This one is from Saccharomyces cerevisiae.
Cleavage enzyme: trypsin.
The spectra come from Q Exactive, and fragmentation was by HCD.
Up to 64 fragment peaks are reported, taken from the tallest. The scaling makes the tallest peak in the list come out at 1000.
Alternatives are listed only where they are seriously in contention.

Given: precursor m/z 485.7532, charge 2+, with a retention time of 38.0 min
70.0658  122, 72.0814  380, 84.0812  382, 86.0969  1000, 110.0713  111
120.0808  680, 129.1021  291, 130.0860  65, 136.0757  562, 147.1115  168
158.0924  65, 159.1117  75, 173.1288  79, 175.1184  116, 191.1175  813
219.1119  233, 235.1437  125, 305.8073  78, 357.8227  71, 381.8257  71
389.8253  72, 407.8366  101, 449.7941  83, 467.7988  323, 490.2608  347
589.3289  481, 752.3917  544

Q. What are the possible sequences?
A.
1. AFYVEVSR	0.98

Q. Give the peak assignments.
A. 191.12 a2, 120.08 imm. F, 136.08 imm. Y, 752.39 y6, 589.33 y5, 72.08 imm. V, 490.26 y4, 219.11 b2, 175.12 y1, 158.09 y1-17

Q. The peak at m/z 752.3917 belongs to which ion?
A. Peak m/z 752.3917 -> y6: the last 6 residues (YVEVSR), charge 1+.

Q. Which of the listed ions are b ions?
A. b2.

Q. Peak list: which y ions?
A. y1, y4, y5 and y6.

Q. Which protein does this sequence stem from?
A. Probable ATP-dependent RNA helicase DHR1 (ECM16, Q04217), residues 373 to 380.